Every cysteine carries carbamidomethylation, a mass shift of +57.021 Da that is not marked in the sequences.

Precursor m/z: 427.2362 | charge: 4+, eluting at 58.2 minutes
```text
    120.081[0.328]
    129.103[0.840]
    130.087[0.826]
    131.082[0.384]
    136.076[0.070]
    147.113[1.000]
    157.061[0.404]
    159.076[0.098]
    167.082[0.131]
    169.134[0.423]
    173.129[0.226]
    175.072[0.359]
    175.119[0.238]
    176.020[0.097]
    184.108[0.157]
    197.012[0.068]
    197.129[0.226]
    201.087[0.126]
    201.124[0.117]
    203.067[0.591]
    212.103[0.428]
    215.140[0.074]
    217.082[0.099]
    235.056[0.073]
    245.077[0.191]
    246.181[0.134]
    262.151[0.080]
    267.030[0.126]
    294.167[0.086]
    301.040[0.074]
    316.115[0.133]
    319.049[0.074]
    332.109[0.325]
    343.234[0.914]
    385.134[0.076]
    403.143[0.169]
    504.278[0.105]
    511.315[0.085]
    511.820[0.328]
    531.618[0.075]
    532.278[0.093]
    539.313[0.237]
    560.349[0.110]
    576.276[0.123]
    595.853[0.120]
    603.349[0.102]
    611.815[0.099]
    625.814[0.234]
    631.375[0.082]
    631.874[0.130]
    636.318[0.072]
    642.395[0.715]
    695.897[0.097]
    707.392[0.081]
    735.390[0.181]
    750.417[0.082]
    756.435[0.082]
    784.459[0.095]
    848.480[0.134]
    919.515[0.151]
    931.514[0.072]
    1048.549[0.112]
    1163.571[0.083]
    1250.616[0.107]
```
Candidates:
1. LSDEALHRPSTGVPVK (confidence 0.99)
Molecular formula: C74H124N22O24
Calculated mass: 1704.9159 Da
Precursor mass error: -0.1 ppm
Bonds covered: 10 of 15
Protein: Mitochondrial small ribosomal subunit Rsm22 (LtaPh_2403200, A0A640KIN5)
Residues: 702-717
Species: Leishmania tarentolae
Assigned peaks: 129.103 [y1-H2O], 130.087 [y1-NH3], 147.113 [y1], 173.129 [a2], 201.124 [b2], 246.181 [y2], 316.115 [internal-DEA], 332.109 [internal-SDE], 343.234 [y3], 403.143 [internal-SDEA], 531.618 [y15+++], 539.313 [y10++], 595.853 [y11++], 631.375 [y12++], 695.897 [y13++], 784.459 [y8]
Further peaks fit a co-eluting peptide: RHTHFVLESR, charge 3, m/z 427.90; its peaks: 175.119 [y1], 262.151 [y2], 294.167 [b2], 504.278 [y4], 532.278 [b4], 603.349 [y5], 750.417 [y6]

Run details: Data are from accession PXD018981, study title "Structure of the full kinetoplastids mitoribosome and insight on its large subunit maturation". The study covers Leishmania tarentolae and Trypanosoma cruzi cruzi. The protease used was trypsin. Fragmentation was carried out by HCD, with Q Exactive as the instrument.